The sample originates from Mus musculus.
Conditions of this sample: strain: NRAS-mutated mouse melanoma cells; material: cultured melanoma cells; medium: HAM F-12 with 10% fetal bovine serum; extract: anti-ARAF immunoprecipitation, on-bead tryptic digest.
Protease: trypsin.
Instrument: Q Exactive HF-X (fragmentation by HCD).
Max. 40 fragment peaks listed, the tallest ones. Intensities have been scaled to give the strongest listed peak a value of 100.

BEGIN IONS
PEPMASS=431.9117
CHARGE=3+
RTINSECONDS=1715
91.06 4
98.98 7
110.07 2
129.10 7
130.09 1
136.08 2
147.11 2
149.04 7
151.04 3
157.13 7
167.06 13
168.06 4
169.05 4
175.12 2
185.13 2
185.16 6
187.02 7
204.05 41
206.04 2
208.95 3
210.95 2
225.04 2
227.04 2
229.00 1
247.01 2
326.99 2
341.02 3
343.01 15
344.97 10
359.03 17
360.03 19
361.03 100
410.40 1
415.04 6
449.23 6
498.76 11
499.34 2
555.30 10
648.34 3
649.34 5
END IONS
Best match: ALIVGHRMPGSR
Conf.: 0.90
Modifications: none
Calculated monoisotopic mass: 1292.7136 Da
Share of listed intensity explained: 12%
Backbone bonds with an ion: 4 of 11
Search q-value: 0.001
Protein: Large ribosomal subunit protein uL14m (Mrpl14, Q9D1I6)
Organism: Mus musculus
Fragment annotation: 175.12 -> y_1 +R, 449.23 -> y_8²⁺, 498.76 -> y_9²⁺ +V, 555.30 -> y_10²⁺ +I, 185.13 -> b_2 +AL, 157.13 -> a_2, 110.07 -> imm H